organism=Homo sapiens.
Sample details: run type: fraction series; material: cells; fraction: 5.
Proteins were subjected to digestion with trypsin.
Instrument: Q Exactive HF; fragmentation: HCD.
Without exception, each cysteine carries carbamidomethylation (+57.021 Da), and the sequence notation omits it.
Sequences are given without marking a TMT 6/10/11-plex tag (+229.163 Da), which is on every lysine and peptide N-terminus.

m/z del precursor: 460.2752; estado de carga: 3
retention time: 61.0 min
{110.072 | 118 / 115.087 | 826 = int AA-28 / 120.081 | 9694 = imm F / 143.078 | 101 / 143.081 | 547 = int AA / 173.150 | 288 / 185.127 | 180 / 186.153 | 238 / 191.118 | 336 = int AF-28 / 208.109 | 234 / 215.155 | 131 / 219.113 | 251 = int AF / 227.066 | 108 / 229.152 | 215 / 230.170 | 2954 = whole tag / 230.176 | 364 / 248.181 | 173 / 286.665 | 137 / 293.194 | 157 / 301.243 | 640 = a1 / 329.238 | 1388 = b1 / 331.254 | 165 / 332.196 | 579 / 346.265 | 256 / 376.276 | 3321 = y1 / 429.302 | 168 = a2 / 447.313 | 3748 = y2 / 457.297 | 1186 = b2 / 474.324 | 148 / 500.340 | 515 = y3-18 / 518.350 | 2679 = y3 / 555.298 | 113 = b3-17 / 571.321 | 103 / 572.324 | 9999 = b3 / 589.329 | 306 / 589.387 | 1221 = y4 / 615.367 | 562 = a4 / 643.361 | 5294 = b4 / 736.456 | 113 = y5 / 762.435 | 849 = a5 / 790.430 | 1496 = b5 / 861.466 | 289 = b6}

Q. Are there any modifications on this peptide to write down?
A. No.

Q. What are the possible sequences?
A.
1) VQDAFAAAK (secure)

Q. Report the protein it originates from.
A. Large neutral amino acids transporter small subunit 1 (SLC7A5, Q01650), residues 196 to 204.

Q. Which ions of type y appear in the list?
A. y1, y2, y3, y4 and y5.

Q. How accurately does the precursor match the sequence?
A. The deviation from the calculated m/z of 460.2747 is +1.1 ppm.